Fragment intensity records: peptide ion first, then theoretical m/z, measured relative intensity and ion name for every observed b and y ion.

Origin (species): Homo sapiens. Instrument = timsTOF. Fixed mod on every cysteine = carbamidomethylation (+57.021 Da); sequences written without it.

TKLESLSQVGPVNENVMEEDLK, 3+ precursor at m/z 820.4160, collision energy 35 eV
(472.277, 481) b4
(504.266, 500) y4
(522.290, 999) b10++
(570.817, 709) b11++
(610.777, 641) y10++
(620.351, 68) b12++
(633.309, 55) y5
(672.393, 247) b6
(677.372, 598) b13++
(708.837, 567) y12++
(737.348, 512) y13++
(764.349, 567) y6
(786.882, 574) y14++
(798.915, 395) b15++
(848.449, 444) b16++
(850.912, 462) y15++
(887.483, 462) b8
(894.428, 444) y16++
(977.461, 308) y8
(978.491, 228) b18++
(986.552, 222) b9
(994.486, 487) y18++
(1043.573, 210) b10
(1179.597, 438) y21++
(1220.546, 579) y10
(1239.694, 222) b12
(1473.689, 321) y13

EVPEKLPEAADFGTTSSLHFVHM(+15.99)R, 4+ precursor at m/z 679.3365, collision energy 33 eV
(322.154, 437) y2
(455.214, 346) b4
(558.282, 517) y4
(565.282, 375) y9++
(615.806, 937) y10++
(666.330, 590) y11++
(692.343, 119) b13++
(694.841, 681) y12++
(768.375, 301) y13++
(825.888, 999) y14++
(861.407, 307) y15++
(1009.973, 363) y18++

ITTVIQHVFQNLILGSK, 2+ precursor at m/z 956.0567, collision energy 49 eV
(291.166, 999) y3
(404.250, 644) y4
(415.255, 669) b4
(517.334, 89) y5
(528.339, 516) b5
(630.419, 596) y6
(656.398, 451) b6
(744.461, 798) y7
(793.457, 596) b7
(892.525, 500) b8
(1019.588, 210) y9
(1118.657, 210) y10
(1167.652, 379) b10
(1255.716, 483) y11
(1394.779, 475) b12

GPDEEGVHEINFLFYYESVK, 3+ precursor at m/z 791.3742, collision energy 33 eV
(270.108, 999) b3
(394.695, 913) y6++
(475.696, 711) b9++
(528.194, 365) b5
(532.238, 874) b10++
(625.319, 643) y5
(662.794, 941) b12++
(719.336, 768) b13++
(788.383, 788) y6
(935.451, 230) y7
(987.486, 615) y16++
(1048.535, 586) y8
(1109.521, 720) y18++
(1177.512, 547) b11
(1324.580, 173) b12

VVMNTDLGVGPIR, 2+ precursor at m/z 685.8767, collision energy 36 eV
(442.277, 538) y4
(541.346, 292) y5
(598.367, 592) y6
(711.451, 999) y7
(826.478, 638) y8
(927.526, 215) y9
(1041.569, 177) y10
(1172.609, 430) y11
(1271.678, 369) y12

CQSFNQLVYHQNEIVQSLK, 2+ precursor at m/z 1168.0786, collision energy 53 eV
(347.229, 673) y3
(475.287, 631) y4
(765.298, 505) b6
(930.525, 862) y8
(977.451, 641) b8
(1358.706, 999) y11

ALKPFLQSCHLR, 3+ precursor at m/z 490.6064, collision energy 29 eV
(288.203, 627) y2
(399.747, 699) b7++
(425.262, 270) y3
(457.237, 877) y7++
(530.771, 454) y8++
(557.345, 290) b5
(579.298, 647) y9++
(585.293, 199) y4
(643.345, 173) y10++
(670.429, 326) b6
(672.325, 311) y5
(800.383, 999) y6
(913.467, 545) y7
(1060.536, 112) y8
(1157.588, 290) y9

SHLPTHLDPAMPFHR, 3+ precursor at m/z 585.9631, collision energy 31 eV
(312.178, 290) y2
(338.182, 999) b3
(451.230, 236) b8++
(535.275, 500) b10++
(556.299, 540) y4
(673.342, 283) b6
(687.340, 716) y5
(709.854, 878) y12++
(758.377, 547) y6
(786.426, 756) b7
(855.429, 904) y7